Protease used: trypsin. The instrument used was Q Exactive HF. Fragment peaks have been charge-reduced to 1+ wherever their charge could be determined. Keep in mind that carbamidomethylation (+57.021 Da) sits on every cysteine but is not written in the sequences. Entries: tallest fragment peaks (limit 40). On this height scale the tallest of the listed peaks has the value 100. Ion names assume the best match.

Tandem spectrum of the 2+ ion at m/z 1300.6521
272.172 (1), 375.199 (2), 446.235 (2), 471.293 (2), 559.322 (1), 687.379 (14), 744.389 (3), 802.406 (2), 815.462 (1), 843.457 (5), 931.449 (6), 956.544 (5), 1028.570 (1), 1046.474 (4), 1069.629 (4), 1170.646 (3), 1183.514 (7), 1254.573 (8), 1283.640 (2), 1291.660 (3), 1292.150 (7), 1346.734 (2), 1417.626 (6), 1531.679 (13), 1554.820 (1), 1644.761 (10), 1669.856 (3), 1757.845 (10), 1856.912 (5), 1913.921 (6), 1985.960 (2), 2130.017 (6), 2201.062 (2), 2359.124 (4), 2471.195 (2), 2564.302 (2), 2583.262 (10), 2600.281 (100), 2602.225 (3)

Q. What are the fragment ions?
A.
y3 +AER 375.199
y4 +A 446.235
y5 +L 559.322
y7 +GA 687.379
y8 +D 802.406
y9 +E 931.449
y10 +D 1046.474
y12 +AH 1254.573
y13 +Y 1417.626
y14 +N 1531.679
y15 +L 1644.761
y16 +L 1757.845
y17 +V 1856.912
y18 +E 1985.960
y20 +GS 2130.017
y21 +A 2201.062
y23 +SA 2359.124
b5 471.293
b8 +GSE 744.389
b9 +V 843.457
b10 +L 956.544
b11 +L 1069.629
b13 +NY 1346.734
b15 +AH 1554.820
b16 +D 1669.856
b18 +ED 1913.921
a9 815.462
p-17^2 1292.150
p 2600.281

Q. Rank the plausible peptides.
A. KLSAAGSEVLLNYAHDEDGALAAER - very high, 99%

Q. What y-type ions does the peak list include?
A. y3, y4, y5, y7, y8, y9, y10, y12, y13, y14, y15, y16, y17, y18, y20, y21 and y23.

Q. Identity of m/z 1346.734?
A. The peak at m/z 1346.734 is b13: the first 13 residues (KLSAAGSEVLLNY), charge 1+.